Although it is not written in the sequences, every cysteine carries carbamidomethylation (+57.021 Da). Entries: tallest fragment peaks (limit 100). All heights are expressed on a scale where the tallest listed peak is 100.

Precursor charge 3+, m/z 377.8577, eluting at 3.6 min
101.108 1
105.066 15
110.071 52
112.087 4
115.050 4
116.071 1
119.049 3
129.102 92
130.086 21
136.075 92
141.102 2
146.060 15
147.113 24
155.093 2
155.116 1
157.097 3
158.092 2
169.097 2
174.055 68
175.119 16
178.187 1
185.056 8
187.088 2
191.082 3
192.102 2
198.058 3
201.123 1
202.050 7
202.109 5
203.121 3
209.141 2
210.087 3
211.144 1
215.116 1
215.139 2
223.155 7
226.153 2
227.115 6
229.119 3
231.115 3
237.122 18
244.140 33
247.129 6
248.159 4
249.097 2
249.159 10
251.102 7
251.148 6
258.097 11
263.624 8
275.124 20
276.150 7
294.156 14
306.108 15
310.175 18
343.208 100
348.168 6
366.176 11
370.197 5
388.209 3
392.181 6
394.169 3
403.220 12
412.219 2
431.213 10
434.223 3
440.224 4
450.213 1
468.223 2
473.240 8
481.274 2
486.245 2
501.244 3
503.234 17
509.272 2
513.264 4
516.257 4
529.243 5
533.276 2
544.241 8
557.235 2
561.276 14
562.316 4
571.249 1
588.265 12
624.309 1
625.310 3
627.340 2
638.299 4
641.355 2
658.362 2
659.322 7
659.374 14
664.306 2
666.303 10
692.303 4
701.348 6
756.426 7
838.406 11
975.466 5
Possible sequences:
1. GVHHIDYYK	99%
Mods: none | Formula: C53H74N14O14 | Error: +0.3 ppm | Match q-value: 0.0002 | Neutral mass: 1130.551 Da
Peak annotations: y1 147.11; y2 310.18; y3 473.24; y3^2 237.12; y4 588.27; y5 701.35; y6 838.41; y7 975.47; b2 157.10; b3 294.16; b4 431.21; b6 659.32; y1-17 130.09; a2 129.10; a4 403.22; int(ID-28) 201.12; int(HI-28) 223.16; int(ID) 229.12; int(HH-28) 247.13; int(HI) 251.15; int(HH) 275.12; int(HID) 366.18; int(HHI) 388.21; int(IDY) 392.18; int(HHID) 503.23; immonium K 101.11; immonium H 110.07; immonium Y 136.08

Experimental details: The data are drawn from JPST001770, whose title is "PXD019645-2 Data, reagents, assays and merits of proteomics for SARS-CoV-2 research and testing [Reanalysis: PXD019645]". Proteins were digested with trypsin. The peptides were measured on Orbitrap Fusion Lumos.